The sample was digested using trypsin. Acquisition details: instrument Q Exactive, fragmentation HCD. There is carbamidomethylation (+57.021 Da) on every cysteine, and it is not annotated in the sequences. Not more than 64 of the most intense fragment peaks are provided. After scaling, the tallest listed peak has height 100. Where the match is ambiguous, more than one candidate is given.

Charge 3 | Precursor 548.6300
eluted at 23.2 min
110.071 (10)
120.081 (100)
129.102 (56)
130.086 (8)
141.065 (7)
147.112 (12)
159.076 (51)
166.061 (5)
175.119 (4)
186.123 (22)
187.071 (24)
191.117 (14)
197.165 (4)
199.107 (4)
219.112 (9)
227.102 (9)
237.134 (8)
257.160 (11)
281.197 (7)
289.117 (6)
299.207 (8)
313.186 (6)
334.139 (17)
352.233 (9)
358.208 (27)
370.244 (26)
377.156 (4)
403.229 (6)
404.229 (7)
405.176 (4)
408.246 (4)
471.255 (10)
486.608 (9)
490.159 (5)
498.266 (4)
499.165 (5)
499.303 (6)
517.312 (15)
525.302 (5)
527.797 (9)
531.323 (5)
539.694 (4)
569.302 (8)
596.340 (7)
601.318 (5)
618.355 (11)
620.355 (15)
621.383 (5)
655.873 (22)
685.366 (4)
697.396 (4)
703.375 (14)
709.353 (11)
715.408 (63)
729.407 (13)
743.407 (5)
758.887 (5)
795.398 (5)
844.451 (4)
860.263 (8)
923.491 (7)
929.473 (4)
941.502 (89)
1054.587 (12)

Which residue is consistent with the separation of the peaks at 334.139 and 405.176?
The step is 71.037; alanine (A) has residue mass 71.037 and matches it.

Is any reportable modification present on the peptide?
The answer is no.

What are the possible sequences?
1. DAFAGKLPEPSKNAAK (confidence 99%)

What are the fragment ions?
  120.081 imm. F
  941.502 y9
  715.408 y7
  129.102 y1-H2O
  159.076 a2
  358.208 y7++
  370.244 int AGKL
  187.071 b2
  186.123 int GK
  655.873 y13++
  334.139 b3
  620.355 y12++
  703.375 b7
  191.117 int AF-CO
  729.407 y14++
  1054.587 y10
  147.112 y1
  257.160 int AGK
  618.355 y6
  471.255 y9++
  219.112 int AF
  486.608 y14+++
  227.102 int PE
  527.797 y10++
  299.207 int GKL
  130.086 y1-NH3
  569.302 int PSKNAA
  923.491 y9-H2O
  404.229 int FAGK
  403.229 y4
  313.186 int PSK
  531.323 y5
  697.396 y7-H2O
  199.107 int PE-CO
  498.266 int PSKNA
  405.176 b4
  929.473 b9
  844.451 y8
  685.366 b7-H2O